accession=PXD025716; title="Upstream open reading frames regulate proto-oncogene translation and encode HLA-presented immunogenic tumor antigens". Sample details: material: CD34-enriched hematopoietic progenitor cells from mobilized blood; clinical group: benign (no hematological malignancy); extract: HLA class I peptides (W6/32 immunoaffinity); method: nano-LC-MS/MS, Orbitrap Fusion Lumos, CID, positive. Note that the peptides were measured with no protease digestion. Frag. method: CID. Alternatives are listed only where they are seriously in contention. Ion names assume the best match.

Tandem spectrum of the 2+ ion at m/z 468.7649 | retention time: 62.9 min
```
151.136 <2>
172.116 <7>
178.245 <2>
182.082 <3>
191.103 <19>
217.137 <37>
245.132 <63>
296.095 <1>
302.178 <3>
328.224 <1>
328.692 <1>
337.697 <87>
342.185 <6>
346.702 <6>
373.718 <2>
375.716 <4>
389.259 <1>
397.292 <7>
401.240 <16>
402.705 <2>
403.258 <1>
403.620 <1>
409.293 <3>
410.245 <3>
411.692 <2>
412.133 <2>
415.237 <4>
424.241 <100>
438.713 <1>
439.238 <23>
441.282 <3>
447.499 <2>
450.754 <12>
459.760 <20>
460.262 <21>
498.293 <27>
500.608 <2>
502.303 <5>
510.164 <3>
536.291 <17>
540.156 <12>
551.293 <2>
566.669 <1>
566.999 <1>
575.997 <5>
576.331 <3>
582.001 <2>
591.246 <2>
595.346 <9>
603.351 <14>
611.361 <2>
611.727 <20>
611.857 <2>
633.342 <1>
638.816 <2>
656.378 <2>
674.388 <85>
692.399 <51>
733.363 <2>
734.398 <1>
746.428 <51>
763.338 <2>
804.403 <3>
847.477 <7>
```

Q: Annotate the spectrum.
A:
191.103 → y2 +TA
401.240 → y4 +PL
498.293 → y5 +P
595.346 → y6 +P
692.399 → y7 +P
245.132 → b2 +ML
342.185 → b3 +P
439.238 → b4 +P
536.291 → b5 +P
633.342 → b6 +P
746.428 → b7 +L
847.477 → b8 +T
674.388 → y7-H2O
217.137 → a2
459.760 → parent-H2O^2+
502.303 → int PPPPL
603.351 → int PPPPLT
460.262 → parent-H2O^2+ M+1

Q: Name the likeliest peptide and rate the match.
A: MLPPPPLTA (99%)

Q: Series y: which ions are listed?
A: y2, y4, y5, y6 and y7.

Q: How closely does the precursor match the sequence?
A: The calculated value is m/z 468.7648, and the resulting error is +0.2 ppm.

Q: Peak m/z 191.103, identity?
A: Assignment for m/z 191.103: y2, i.e. the last 2 residues (TA), charge 1+.

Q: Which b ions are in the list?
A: b2, b3, b4, b5, b6, b7 and b8.